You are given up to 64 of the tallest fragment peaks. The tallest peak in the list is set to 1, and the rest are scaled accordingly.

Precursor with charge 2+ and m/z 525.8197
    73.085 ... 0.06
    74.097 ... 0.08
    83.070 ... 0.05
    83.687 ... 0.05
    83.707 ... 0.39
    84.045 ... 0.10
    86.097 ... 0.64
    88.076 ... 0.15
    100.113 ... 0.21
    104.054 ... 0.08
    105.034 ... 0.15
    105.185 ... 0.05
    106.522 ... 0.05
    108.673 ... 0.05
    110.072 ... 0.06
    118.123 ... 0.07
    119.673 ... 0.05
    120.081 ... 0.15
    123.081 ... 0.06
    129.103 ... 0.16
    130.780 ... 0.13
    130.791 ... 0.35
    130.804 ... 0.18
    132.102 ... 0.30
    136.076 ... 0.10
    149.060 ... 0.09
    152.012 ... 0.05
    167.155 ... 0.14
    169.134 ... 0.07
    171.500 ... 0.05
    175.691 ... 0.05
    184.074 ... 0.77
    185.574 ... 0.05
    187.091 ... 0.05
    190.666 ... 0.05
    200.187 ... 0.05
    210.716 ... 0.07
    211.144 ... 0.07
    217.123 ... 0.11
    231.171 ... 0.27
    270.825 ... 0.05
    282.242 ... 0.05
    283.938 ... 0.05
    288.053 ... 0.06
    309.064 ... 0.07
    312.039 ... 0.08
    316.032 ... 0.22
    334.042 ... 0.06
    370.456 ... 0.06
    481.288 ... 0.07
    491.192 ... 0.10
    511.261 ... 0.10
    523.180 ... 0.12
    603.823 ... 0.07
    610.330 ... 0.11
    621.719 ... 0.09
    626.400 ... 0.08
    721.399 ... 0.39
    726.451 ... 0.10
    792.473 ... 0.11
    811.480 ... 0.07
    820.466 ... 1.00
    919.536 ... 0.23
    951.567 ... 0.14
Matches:
1. VPQREPLVL (high)
Mods: none; Calculated monoisotopic mass: 1049.6233 Da; Mass error: +1.4 ppm; Cleavages seen: 6 of 8; Protein match: Proline-rich nuclear receptor coactivator 1 (PNRC1, Q12796); Residues: 6-14; Protein's organism: Homo sapiens; Precursor neutral mass: 1049.625 Da; Residues the ladder does not order: P2-Q3, P6-L7
Assignments:
    73.085 ... 0.06 <?>
    74.097 ... 0.08 <?>
    83.070 ... 0.05 <?>
    83.687 ... 0.05 <?>
    83.707 ... 0.39 <?>
    84.045 ... 0.10 <immonium E-H2O>
    86.097 ... 0.64 <immonium L/I>
    88.076 ... 0.15 <?>
    100.113 ... 0.21 <?>
    104.054 ... 0.08 <?>
    105.034 ... 0.15 <?>
    105.185 ... 0.05 <?>
    106.522 ... 0.05 <?>
    108.673 ... 0.05 <?>
    110.072 ... 0.06 <?>
    118.123 ... 0.07 <?>
    119.673 ... 0.05 <?>
    120.081 ... 0.15 <?>
    123.081 ... 0.06 <?>
    129.103 ... 0.16 <?>
    130.780 ... 0.13 <?>
    130.791 ... 0.35 <?>
    130.804 ... 0.18 <?>
    132.102 ... 0.30 <y1>
    136.076 ... 0.10 <?>
    149.060 ... 0.09 <?>
    152.012 ... 0.05 <?>
    167.155 ... 0.14 <?>
    169.134 ... 0.07 <a2>
    171.500 ... 0.05 <?>
    175.691 ... 0.05 <?>
    184.074 ... 0.77 <?>
    185.574 ... 0.05 <?>
    187.091 ... 0.05 <?>
    190.666 ... 0.05 <?>
    200.187 ... 0.05 <?>
    210.716 ... 0.07 <?>
    211.144 ... 0.07 <?>
    217.123 ... 0.11 <?>
    231.171 ... 0.27 <y2>
    270.825 ... 0.05 <?>
    282.242 ... 0.05 <?>
    283.938 ... 0.05 <?>
    288.053 ... 0.06 <?>
    309.064 ... 0.07 <?>
    312.039 ... 0.08 <?>
    316.032 ... 0.22 <?>
    334.042 ... 0.06 <?>
    370.456 ... 0.06 <?>
    481.288 ... 0.07 <b4>
    491.192 ... 0.10 <?>
    511.261 ... 0.10 <int(PQRE)>
    523.180 ... 0.12 <?>
    603.823 ... 0.07 <?>
    610.330 ... 0.11 <b5>
    621.719 ... 0.09 <?>
    626.400 ... 0.08 <?>
    721.399 ... 0.39 <int(PQREPL)>
    726.451 ... 0.10 <y6>
    792.473 ... 0.11 <a7>
    811.480 ... 0.07 <?>
    820.466 ... 1.00 <b7>
    919.536 ... 0.23 <b8>
    951.567 ... 0.14 <y8>

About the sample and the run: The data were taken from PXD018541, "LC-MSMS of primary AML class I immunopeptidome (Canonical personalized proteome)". Derived from Homo sapiens. Sample details: material: leukemic blasts; clinical group: acute myeloid leukemia; extract: MHC class I peptides. Sample preparation did not include digestion with a protease. Instrument | Q Exactive HF.